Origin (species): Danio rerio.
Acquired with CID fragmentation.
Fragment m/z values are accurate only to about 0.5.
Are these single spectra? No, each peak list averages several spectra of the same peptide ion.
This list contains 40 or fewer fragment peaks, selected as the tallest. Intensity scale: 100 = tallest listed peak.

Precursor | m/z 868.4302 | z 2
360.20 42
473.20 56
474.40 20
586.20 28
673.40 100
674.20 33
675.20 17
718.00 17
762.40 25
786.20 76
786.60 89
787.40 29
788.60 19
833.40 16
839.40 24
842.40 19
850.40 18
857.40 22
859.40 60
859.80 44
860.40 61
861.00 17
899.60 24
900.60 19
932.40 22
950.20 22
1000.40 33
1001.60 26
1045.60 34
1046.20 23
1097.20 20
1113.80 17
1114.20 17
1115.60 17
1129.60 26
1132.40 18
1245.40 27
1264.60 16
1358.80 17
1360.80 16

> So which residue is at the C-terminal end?
It is arginine (R).

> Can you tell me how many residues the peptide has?
Number of residues: 16.

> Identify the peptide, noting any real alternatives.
{"GM[Oxidation]GTDEETIISILANR": 0.99}

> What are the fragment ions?
- 673.40: y6
- 786.60: y7
- 860.40: precursor-NH3(2+)
- 859.40: precursor-H2O(2+)
- 473.20: y4
- 360.20: y3
- 1000.40: y9
- 787.40: y7+i
- 586.20: y5
- 1245.40: b12-H2O
- 1001.60: y9+i
- 1129.60: y10
- 899.60: y8
- 932.40: b9-H2O
- 950.20: b9
- 474.40: y4+i
- 1132.40: b11-H2O
- 718.00: b7-H2O

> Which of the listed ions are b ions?
b9.

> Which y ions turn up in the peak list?
y3, y4, y5, y6, y7, y8, y9 and y10.